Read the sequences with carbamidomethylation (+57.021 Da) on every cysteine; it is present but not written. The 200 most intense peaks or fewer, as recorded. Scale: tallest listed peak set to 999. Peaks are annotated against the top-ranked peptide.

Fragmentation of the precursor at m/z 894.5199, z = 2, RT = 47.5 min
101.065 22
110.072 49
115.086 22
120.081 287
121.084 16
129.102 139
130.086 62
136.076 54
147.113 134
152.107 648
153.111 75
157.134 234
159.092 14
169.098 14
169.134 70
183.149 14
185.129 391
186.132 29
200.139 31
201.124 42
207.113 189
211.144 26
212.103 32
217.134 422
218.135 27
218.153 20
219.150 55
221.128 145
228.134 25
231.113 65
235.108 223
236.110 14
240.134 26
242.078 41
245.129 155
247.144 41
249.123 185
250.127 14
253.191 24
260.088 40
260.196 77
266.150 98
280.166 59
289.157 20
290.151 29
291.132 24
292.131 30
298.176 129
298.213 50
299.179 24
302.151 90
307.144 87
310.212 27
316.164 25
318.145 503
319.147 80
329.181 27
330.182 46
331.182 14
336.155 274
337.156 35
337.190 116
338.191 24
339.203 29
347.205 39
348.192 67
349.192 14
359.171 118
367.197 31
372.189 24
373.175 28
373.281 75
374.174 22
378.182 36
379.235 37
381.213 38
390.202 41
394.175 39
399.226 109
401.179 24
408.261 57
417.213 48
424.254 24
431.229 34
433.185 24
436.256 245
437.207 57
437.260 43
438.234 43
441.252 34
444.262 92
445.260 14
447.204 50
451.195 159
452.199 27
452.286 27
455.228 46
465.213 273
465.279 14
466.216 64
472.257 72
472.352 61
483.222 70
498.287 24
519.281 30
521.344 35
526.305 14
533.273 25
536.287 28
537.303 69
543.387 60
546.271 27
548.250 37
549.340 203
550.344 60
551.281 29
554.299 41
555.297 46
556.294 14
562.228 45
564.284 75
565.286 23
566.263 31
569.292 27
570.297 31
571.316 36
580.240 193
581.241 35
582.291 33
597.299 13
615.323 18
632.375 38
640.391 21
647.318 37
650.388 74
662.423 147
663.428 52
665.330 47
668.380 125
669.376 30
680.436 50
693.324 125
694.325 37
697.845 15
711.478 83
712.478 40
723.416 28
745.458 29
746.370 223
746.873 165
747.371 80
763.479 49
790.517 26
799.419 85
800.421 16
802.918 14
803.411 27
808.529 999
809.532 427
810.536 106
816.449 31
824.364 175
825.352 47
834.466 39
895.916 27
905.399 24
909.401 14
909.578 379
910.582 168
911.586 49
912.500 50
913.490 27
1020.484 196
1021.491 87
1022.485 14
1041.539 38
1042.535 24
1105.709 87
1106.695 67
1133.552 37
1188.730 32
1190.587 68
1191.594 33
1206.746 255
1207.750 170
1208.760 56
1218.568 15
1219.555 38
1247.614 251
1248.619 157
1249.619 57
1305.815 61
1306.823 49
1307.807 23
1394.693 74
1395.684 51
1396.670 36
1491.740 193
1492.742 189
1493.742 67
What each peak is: y1 +K at 147.113, y2 +L at 260.196, y3 +L at 373.281, y4 +V at 472.352, y5 +A at 543.387, y7 +PA at 711.478, y8 +P at 808.529, y9 +T at 909.578, y10 +K(cr) at 1105.709, y11 +T at 1206.746, y12 +V at 1305.815, b2 +SF at 235.108, b3 +T at 336.155, b4 +F at 483.222, b5 +V at 582.291, y1-18 at 129.102, y1-17 at 130.086, y11-18 at 1188.730, b3-18 at 318.145, b4-18 at 465.213, b5-18 at 564.284, b6-18 at 665.330, a2 at 207.113, a4 at 455.228, a5 at 554.299, int. PAA at 240.134, int. PPA at 266.150, int. TFV-18 at 330.182, int. PPAA at 337.190, int. PAAV at 339.203, int. TFV at 348.192, int. TPPA at 367.197, int. TK(cr)T-18 at 381.213, int. TK(cr)T at 399.226, int. PPAAV at 436.256, int. PAAVL at 452.286, int. PPAAVL at 549.340, imm. F at 120.081, imm. F 13C at 121.084, b2 13C at 236.110, b3-18 13C at 319.147, int. TFV-18 13C at 331.182, b3 13C at 337.156, int. PPAA 13C at 338.191, int. PPAAV 13C at 437.260, b4-18 13C at 466.216, int. PPAAVL 13C at 550.344, b5-18 13C at 565.286, y7 13C at 712.478, y8 13C at 809.532, y8 13C2 at 810.536, y9 13C at 910.582, y9 13C2 at 911.586, y11 13C at 1207.750, y11 13C2 at 1208.760, y12 13C at 1306.823
Peptide candidates: {"SFTFVTK(cr)TPPAAVLLK": "near certain"}
Elemental formula: C87H138N18O22
Bond coverage: 13 of 15
Source protein: Large ribosomal subunit protein uL11 (rplK, P0A7J9)
Residues: 66-81
Species: Escherichia coli

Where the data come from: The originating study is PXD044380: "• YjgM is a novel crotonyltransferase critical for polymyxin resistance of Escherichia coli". Source species: Escherichia coli. The sample: material: whole-cell protein; genotype: wild type; extract: crotonyl-lysine peptide enrichment. Proteins were subjected to digestion with trypsin. Instrument and fragmentation method: Q Exactive, HCD.